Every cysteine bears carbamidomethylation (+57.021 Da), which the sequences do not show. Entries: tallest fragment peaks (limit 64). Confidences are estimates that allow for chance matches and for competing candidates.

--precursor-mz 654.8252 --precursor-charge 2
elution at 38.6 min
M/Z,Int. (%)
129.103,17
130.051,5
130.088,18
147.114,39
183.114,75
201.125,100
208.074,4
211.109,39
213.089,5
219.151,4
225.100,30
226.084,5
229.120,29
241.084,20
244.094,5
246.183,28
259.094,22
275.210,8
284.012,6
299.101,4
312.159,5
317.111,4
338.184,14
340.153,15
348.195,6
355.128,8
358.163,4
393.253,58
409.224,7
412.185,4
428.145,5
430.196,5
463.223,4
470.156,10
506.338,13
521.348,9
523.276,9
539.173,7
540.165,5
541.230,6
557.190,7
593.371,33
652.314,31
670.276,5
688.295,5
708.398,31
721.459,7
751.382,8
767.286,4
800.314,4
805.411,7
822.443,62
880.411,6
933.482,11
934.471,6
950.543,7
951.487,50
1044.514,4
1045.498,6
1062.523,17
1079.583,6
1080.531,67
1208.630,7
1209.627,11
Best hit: EVEENDSIFVK, probability 0.99
Modifications: none
Calculated monoisotopic mass: 1307.6245 Da
From protein: Fanconi anemia group D2 protein (FANCD2, Q9BXW9)
Location: 40-50
Precursor neutral mass: 1307.636 Da
Order not shown by the fragments: E1-V2
Peak labels: 129.103 (y1-18), 130.088 (y1-17), 147.114 (y1), 201.125 (a2), 211.109 (b2-18), 226.084 (int EN-18), 229.120 (b2), 241.084 (int EE-18), 244.094 (int EN), 246.183 (y2), 259.094 (int EE), 299.101 (int NDS-18), 317.111 (int NDS), 340.153 (b3-18), 348.195 (int SIF), 358.163 (b3), 393.253 (y3), 430.196 (int NDSI), 463.223 (int DSIF), 506.338 (y4), 593.371 (y5), 708.398 (y6), 805.411 (y7-17), 822.443 (y7), 933.482 (y8-18), 951.487 (y8), 1062.523 (y9-18), 1080.531 (y9)

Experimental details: Organism(s): Homo sapiens. Ions fragmented via HCD.